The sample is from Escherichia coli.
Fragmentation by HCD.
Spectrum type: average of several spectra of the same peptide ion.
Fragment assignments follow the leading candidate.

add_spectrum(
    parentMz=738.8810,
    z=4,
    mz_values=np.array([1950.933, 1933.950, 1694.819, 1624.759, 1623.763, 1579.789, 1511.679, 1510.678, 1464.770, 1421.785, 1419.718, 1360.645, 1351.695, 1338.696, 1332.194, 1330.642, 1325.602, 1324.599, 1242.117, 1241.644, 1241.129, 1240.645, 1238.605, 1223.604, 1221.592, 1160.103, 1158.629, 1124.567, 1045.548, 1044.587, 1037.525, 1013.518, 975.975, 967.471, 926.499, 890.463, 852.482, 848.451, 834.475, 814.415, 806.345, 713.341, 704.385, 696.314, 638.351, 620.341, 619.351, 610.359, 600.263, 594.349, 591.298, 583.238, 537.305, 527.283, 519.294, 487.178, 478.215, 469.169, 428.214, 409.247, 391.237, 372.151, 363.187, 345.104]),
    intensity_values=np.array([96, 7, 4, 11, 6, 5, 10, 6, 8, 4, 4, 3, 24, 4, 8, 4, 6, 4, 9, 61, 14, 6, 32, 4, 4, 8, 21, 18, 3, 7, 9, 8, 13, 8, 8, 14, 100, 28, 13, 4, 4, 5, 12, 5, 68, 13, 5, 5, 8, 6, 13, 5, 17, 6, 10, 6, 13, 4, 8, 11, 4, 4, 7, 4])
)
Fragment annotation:
363.187 → y3+
478.215 → y4+
591.298 → y5+
704.385 → y6+
890.463 → y7+
1037.525 → y8+
1124.567 → y9+
1238.605 → y10+
1351.695 → y11+
1464.770 → y12+
1579.789 → y13+
1694.819 → y14+
1950.933 → y17+
975.975 → y17++
537.305 → b10++
1221.592 → y10-NH3+
967.471 → y17-NH3++
1241.644 → b12-NH3+
345.104 → NDD internal
372.151 → AAND internal
Candidate sequences:
1) M[+15.9949]ITGIQITKAANDDLLNSFWLLDSEK (near certain, 99%)
Mods: oxidation on M1; Elemental formula: C131H210N32O43S; Explained intensity: 43%; Source protein: Autonomous glycyl radical cofactor (grcA, P68066); Location: 1-26; Residues the ladder does not order: M1-K9, A11-N12, S24-K26